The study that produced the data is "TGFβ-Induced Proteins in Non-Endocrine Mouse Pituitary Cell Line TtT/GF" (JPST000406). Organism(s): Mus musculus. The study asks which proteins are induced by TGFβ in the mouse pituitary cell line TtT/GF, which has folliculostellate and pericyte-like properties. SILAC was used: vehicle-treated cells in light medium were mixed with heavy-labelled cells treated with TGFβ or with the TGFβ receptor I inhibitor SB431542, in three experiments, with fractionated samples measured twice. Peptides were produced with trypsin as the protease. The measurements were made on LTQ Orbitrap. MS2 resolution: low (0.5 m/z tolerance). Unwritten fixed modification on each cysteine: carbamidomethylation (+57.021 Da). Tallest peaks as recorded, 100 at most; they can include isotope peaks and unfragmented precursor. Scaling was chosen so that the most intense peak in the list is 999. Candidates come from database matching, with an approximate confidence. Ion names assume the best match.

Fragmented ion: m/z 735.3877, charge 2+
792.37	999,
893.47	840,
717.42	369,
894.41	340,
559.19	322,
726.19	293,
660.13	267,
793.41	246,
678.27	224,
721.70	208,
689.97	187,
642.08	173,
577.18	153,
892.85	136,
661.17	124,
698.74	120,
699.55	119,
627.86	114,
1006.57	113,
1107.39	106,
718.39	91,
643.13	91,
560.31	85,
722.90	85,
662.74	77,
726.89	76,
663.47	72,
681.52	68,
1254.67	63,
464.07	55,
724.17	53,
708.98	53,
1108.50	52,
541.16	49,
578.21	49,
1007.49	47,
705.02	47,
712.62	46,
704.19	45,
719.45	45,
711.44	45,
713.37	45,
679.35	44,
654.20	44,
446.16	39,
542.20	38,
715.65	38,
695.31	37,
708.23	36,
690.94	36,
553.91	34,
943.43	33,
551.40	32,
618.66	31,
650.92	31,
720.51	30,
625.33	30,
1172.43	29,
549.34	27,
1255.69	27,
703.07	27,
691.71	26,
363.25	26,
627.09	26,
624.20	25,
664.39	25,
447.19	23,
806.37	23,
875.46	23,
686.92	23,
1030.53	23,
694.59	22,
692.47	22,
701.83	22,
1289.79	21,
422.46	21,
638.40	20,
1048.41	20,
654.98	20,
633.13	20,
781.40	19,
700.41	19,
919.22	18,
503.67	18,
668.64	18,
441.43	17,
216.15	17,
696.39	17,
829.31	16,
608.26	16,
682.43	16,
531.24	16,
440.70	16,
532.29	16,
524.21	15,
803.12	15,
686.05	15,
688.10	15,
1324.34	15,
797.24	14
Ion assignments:
363.25,b3
446.16,b4-H2O
464.07,b4
549.34,a5
551.40,y4
559.19,b5-H2O
577.18,b5
578.21,b5 isotope
627.86,y11(2+)
660.13,b6-H2O
661.17,b6-H2O isotope
678.27,b6
679.35,b6 isotope
695.31,y6
696.39,y6 isotope
726.19,precursor-H2O(2+)
792.37,y7
793.41,y7 isotope
875.46,y8-H2O
893.47,y8
894.41,y8 isotope
1006.57,y9
1007.49,y9 isotope
1030.53,b10-H2O
1107.39,y10
1108.50,y10 isotope
1254.67,y11
1255.69,y11 isotope
Candidates, best first:
1. SQFTITPGSEQIR[Label:13C(6)] (confidence 0.99)
PTMs: a heavy SILAC label on R13
Formula: C57[13C]6H102N18O22
Matched intensity: 57%
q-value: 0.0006
From protein: Aconitate hydratase, mitochondrial (Aco2, Q99KI0)
Residues: 412-424
Order taken from the database: S1-Q2, G8-S9, E10-R13